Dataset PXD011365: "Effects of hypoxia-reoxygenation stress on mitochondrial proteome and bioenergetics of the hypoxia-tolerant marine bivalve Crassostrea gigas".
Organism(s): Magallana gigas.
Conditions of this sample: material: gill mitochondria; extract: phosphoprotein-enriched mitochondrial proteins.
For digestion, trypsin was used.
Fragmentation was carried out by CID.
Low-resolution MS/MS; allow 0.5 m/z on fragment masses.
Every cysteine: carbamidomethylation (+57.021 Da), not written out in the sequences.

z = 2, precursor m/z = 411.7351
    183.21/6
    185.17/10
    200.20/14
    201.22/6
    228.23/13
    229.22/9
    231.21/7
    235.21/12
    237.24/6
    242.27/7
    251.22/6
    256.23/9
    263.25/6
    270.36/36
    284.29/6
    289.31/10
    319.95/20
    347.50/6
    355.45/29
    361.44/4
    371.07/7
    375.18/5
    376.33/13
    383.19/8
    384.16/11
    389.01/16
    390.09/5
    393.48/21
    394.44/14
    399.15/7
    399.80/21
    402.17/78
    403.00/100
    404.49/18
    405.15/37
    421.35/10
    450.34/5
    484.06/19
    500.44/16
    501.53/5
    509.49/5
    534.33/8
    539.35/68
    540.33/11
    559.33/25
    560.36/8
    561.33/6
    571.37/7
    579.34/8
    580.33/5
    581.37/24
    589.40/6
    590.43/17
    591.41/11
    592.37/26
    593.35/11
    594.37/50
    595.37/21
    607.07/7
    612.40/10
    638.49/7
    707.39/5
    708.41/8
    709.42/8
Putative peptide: [Acetyl]-AAVHINR
Posterior probability: 80%
Fragment annotation:
    183.21/6 (?)
    185.17/10 (b2)
    200.20/14 (?)
    201.22/6 (?)
    228.23/13 (?)
    229.22/9 (?)
    231.21/7 (?)
    235.21/12 (?)
    237.24/6 (?)
    242.27/7 (?)
    251.22/6 (?)
    256.23/9 (a3)
    263.25/6 (?)
    270.36/36 (y4 2+)
    284.29/6 (b3)
    289.31/10 (y2)
    319.95/20 (y5 2+)
    347.50/6 (?)
    355.45/29 (y6 2+)
    361.44/4 (?)
    371.07/7 (?)
    375.18/5 (?)
    376.33/13 (?)
    383.19/8 (?)
    384.16/11 (y3-H2O)
    389.01/16 (?)
    390.09/5 (?)
    393.48/21 (?)
    394.44/14 (?)
    399.15/7 (?)
    399.80/21 (?)
    402.17/78 (y3)
    403.00/100 (precursor-H2O 2+)
    404.49/18 (?)
    405.15/37 (?)
    421.35/10 (b4)
    450.34/5 (?)
    484.06/19 (?)
    500.44/16 (?)
    501.53/5 (?)
    509.49/5 (?)
    534.33/8 (b5)
    539.35/68 (y4)
    540.33/11 (y4 iso1)
    559.33/25 (?)
    560.36/8 (?)
    561.33/6 (?)
    571.37/7 (?)
    579.34/8 (?)
    580.33/5 (?)
    581.37/24 (?)
    589.40/6 (?)
    590.43/17 (?)
    591.41/11 (?)
    592.37/26 (?)
    593.35/11 (?)
    594.37/50 (?)
    595.37/21 (?)
    607.07/7 (?)
    612.40/10 (?)
    638.49/7 (y5)
    707.39/5 (?)
    708.41/8 (?)
    709.42/8 (?)